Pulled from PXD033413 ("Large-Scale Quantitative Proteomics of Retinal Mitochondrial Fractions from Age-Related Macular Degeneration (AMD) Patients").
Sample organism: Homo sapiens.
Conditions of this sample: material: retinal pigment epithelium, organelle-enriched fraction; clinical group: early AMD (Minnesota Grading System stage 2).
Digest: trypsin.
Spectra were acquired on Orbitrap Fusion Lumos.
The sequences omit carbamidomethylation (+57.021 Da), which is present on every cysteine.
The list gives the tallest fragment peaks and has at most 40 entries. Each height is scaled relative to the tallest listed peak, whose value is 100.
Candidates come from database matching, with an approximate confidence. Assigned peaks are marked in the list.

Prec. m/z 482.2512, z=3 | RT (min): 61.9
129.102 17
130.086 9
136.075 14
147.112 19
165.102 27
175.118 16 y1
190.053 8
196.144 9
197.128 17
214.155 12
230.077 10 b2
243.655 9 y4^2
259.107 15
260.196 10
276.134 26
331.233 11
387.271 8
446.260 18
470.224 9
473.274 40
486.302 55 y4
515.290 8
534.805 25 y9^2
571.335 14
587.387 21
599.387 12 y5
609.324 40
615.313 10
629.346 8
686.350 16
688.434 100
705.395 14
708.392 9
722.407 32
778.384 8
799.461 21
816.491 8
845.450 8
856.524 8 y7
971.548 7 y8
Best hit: NDFPDEKIPTLR, very high, 99%
Mods: none | Formula: C64H101N17O21 | Calculated mass: 1443.7358 Da | Precursor error: -2.8 ppm | Bond coverage: 7 of 11 | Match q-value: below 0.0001 | Protein match: Glycerophosphodiester phosphodiesterase 1 (GDE1, Q9NZC3) | Protein positions: 147-158 | Taxon: Homo sapiens | Measured neutral mass: 1443.732 Da | Order taken from the database: N1-D2, E6-K7, P9-L11